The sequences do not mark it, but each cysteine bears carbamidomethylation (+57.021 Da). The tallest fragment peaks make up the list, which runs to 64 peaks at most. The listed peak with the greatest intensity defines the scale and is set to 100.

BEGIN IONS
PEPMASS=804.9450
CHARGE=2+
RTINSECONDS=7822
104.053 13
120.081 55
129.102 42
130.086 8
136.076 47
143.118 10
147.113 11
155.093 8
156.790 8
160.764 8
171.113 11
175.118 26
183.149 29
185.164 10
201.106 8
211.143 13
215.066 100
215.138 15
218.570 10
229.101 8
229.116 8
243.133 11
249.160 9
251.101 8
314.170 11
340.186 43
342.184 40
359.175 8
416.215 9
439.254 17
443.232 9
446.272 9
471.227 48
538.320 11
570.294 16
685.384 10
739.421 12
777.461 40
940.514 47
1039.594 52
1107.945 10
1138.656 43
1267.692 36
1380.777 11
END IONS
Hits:
* MPLEVVYGFANLKK | 0.50
* MPIEVVYGFANLKK | 0.50
Leucine and isoleucine cannot be told apart here.
Fragment ions, taking the likeliest candidate: 120.08: imm(F), 1039.59: y(9), 471.23: b(4), 940.51: y(8), 136.08: imm(Y), 340.19: int. PLE, 1138.66: y(10), 129.10: y(1)-H2O, 777.46: y(7), 342.18: b(3), 1267.69: y(11), 183.15: int. PL-CO, 439.25: int. PLEV, 570.29: b(5), 215.14: int. LE-CO, 211.14: int. PL, 104.05: imm(M), 739.42: y(13)++, 1380.78: y(12), 243.13: int. LE, 147.11: y(1), 538.32: int. PLEVV, 443.23: a(4), 229.12: int. EV, 130.09: y(1)-NH3, 201.11: a(2), 229.10: b(2)

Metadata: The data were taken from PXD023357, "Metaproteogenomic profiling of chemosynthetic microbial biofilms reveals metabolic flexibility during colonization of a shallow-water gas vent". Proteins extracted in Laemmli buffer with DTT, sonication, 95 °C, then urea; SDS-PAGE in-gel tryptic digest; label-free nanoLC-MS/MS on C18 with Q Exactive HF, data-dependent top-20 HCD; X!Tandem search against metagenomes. Conditions of this sample: organism: microbial mat metagenome (Epsilon- and Gammaproteobacteria); material: filamentous microbial biofilm; setting: shallow-water marine gas vent, about 3 m depth; extract: total protein, Laemmli buffer and urea, in-gel trypsin digest; method: label-free nanoLC-MS/MS, C18, Q Exactive HF, data-dependent acquisition. The protein sample was treated with trypsin for digestion.